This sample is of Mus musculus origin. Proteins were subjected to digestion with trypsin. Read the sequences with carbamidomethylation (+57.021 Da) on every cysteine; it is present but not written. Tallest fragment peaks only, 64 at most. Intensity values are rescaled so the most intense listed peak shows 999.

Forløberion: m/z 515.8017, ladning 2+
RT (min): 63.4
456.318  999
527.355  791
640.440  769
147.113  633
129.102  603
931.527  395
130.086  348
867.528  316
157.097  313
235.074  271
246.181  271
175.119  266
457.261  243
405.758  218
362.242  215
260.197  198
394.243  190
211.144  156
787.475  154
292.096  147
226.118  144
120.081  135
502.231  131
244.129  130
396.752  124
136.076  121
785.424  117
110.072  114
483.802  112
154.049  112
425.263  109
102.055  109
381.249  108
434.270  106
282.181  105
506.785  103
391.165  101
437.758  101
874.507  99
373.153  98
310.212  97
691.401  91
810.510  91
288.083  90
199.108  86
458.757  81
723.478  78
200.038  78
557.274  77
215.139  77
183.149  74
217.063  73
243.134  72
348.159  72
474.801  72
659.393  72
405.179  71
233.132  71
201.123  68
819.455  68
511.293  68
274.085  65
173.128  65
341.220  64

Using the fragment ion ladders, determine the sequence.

The precursor ion (m/z 515.8017, charge 2+) has a neutral mass of 1029.589 Da.

y ladder (C-terminus first), start = water + proton (19.018):
y1 147.113: +128.095 = K
y2 246.181: +99.068 = V
y4 456.318: +210.137 = a gap consistent with L/I + P
y5 527.355: +71.037 = A
y6 640.440: +113.085 = L/I
y7 787.475: +147.035 = M(+15.99)
y8 874.507: +87.032 = S
y9 931.527: +57.020 = G
Going from the last y ion to the whole peptide (MH+): 99.07 = V

The b-ion series, read from the N-terminus, with a start of 1.007 (one proton):
b? 157.097: +156.090 = a gap consistent with R, or G + V
b? 244.129: +87.032 = S
b? 391.165: +147.036 = M(+15.99)
b? 785.424: +394.259 = a stretch of undetermined residues
Whole peptide (MH+, less water) minus the last b ion: 227.16 = a gap consistent with K + V

These singly charged ions give only part of the sequence: VGSM[Oxidation]LA[210.137]VK. Each L may be isoleucine.

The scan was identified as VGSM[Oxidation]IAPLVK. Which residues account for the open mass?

210.137 Da is PL, whose residues add up to 210.137.
The peptide's calculated mass is 1029.589 Da.

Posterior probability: 0.99
Ions assigned: 129.102 a2, 130.086 y1-NH3, 147.113 y1, 157.097 b2, 183.149 int PL-CO, 211.144 int PL, 217.063 int SM[Oxidation]-H2O, 226.118 b3-H2O, 235.074 int SM[Oxidation], 244.129 b3, 246.181 y2, 274.085 int GSM[Oxidation]-H2O, 282.181 int IAP, 292.096 int GSM[Oxidation], 310.212 int PLV, 348.159 int SM[Oxidation]I, 362.242 y7-CH4SO^2+, 373.153 b4-H2O, 381.249 int APLV, 391.165 b4, 394.243 y7^2+, 405.179 int GSM[Oxidation]I, 405.758 y8-CH4SO^2+, 437.758 y8^2+, 456.318 y4, 457.261 y9-H2O^2+, 483.802 parent-CH4SO^2+, 527.355 y5, 557.274 b6-H2O, 640.440 y6, 723.478 y7-CH4SO, 785.424 b8, 787.475 y7, 810.510 y8-CH4SO, 867.528 y9-CH4SO, 874.507 y8, 931.527 y9